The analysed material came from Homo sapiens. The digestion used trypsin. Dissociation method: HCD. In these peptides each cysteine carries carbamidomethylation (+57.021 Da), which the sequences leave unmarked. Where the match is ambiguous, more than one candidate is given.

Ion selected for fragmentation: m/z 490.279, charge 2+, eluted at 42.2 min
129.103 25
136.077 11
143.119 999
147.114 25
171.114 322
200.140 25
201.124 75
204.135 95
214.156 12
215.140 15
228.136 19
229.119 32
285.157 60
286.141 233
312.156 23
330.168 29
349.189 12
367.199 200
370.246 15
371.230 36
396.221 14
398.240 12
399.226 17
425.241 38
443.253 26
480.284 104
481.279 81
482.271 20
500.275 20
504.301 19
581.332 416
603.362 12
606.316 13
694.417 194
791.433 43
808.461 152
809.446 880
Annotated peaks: 147.114 y1; 204.135 y2; 367.199 y3; 480.284 y4; 581.332 y5; 694.417 y6; 809.446 y7; 171.114 b2; 286.141 b3; 399.226 b4; 500.275 b5; 129.103 y1-H2O; 349.189 y3-H2O; 791.433 y7-H2O; 396.221 y7-H2O 2+; 143.119 a2; 371.230 a4; 481.279 p-H2O 2+; 201.124 internal IN(deam)-CO; 215.140 internal IT; 229.119 internal IN(deam); 312.156 internal N(deam)IT-H2O; 330.168 internal N(deam)IT; 443.253 internal IN(deam)IT; 136.077 imm Y
Best match: GIN(deam)ITIYGK, 99%
Calculated mass: 978.5386 Da | Precursor neutral mass: 978.543 Da